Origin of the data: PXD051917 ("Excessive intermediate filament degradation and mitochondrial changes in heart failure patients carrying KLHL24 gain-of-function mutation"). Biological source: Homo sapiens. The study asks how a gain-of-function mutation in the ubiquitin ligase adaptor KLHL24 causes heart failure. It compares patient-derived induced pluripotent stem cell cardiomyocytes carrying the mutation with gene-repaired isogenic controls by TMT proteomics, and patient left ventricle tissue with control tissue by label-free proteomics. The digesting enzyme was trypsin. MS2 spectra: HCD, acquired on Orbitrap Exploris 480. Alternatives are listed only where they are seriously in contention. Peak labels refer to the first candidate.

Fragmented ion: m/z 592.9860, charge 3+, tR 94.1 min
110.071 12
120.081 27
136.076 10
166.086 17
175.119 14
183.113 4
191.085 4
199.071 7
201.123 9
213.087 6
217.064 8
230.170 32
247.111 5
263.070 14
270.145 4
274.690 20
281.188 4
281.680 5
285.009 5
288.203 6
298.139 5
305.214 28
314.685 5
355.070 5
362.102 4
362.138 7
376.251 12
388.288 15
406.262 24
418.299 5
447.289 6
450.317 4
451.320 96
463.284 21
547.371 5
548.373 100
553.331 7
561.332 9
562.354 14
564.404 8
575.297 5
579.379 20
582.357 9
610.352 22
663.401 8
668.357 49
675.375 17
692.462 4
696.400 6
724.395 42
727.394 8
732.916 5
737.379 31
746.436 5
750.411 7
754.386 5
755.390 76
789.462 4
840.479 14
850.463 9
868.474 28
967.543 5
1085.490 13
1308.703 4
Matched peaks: {"y1 +K[+304.2071]": 451.320, "y2 +Q": 579.379, "y3 +L": 692.462, "b1 +[+304.2071]-T": 406.262, "b2 +G": 463.284, "b3 +F": 610.352, "b4 +N": 724.395, "b7 +MDD": 1085.490, "y2-17": 562.354, "y2-17^2": 281.680, "y7-18^2": 575.297, "a3": 582.357, "a4": 696.400, "internal-MDD": 362.102, "immonium F": 120.081, "cleaved tag": 305.214}
Best hit: [+304.2071]-TGFNMDDLQK[+304.2071] 99%
Molecular formula: C65[13C]14H127N15[15N]4O24S
Theoretical neutral mass: 1775.9373 Da
Intensity explained: 34%
Protein match: Protein MON2 homolog (MON2, Q7Z3U7)
Species: Homo sapiens
Stretches of unproven order: M5-D7